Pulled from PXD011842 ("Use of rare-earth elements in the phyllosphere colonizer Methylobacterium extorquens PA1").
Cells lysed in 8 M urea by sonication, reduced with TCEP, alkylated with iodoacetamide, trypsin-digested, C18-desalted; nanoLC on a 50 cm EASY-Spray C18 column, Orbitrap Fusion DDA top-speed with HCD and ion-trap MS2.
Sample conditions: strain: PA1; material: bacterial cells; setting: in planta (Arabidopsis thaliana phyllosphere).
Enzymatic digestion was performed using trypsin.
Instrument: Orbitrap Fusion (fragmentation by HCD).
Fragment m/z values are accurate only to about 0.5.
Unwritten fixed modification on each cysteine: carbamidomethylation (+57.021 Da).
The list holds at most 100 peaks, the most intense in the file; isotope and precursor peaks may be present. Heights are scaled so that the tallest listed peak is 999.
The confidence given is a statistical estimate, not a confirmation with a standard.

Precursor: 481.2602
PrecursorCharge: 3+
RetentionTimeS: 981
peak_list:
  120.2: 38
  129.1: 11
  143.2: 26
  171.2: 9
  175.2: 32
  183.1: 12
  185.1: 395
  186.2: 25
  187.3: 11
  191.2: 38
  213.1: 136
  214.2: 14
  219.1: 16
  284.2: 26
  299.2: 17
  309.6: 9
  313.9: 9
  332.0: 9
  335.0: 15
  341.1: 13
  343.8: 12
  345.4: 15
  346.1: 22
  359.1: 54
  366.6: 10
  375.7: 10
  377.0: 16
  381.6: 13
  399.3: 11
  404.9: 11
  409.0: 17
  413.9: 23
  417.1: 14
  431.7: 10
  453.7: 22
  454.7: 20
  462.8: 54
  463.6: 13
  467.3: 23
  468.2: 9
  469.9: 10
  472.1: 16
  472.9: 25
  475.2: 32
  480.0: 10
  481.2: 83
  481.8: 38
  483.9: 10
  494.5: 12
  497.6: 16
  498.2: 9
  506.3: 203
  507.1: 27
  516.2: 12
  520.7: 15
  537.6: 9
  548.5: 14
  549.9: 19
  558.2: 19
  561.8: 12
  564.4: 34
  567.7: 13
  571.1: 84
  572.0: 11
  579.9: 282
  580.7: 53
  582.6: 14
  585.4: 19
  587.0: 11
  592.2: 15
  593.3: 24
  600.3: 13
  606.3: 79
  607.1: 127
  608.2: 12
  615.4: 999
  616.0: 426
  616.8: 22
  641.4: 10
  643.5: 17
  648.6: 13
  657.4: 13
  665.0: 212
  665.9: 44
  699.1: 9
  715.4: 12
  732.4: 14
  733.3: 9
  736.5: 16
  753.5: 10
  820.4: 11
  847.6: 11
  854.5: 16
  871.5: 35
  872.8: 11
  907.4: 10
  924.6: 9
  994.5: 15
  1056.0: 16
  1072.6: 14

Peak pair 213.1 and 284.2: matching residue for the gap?
The interval measures 71.1 and matches alanine (A), residue mass 71.0.

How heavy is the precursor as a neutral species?
(m/z − 1.00728) × 3 = 1440.759 Da.

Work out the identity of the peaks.
175.2 y1 +R | 359.1 y3 +PS | 462.8 y8++ | 506.3 y9++ +S | 579.9 y10++ +F | 615.4 y11++ +A | 665.0 y12++ +V | 213.1 b2 +IV | 284.2 b3 +A | 453.7 y8-H2O++ | 606.3 y11-H2O++ | 607.1 y11-NH3++ | 185.1 a2 | 571.1 y10-H2O++ or y10-NH3++ | 475.2 precursor-H2O+++ | 120.2 F immonium

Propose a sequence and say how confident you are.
{"IVAFSGNTHRPSR": "secure, 99%"}